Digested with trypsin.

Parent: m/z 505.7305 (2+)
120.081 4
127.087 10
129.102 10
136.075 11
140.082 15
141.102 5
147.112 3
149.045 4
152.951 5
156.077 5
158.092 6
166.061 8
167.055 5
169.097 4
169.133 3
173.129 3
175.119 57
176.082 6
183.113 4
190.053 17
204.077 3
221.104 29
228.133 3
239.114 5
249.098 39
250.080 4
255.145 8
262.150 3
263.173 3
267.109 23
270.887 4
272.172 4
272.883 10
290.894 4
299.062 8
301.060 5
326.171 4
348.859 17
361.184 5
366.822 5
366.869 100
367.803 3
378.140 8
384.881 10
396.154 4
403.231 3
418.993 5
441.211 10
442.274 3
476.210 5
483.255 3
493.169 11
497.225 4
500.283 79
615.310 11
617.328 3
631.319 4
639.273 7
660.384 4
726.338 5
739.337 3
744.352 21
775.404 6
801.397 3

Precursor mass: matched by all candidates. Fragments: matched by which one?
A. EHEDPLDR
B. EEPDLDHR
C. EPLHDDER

EHEDPLDR, option A.

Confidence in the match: very strong
Explained peaks:
- y1-NH3, 158.092
- y1, 175.119
- a2, 239.114
- b2-H2O, 249.098
- b2, 267.109
- internal DPL, 326.171
- b3-H2O, 378.140
- b3, 396.154
- y3, 403.231
- y7^2, 441.211
- y4-NH3, 483.255
- b4-H2O, 493.169
- y4, 500.283
- y5, 615.310
- y6-H2O, 726.338
- y6, 744.352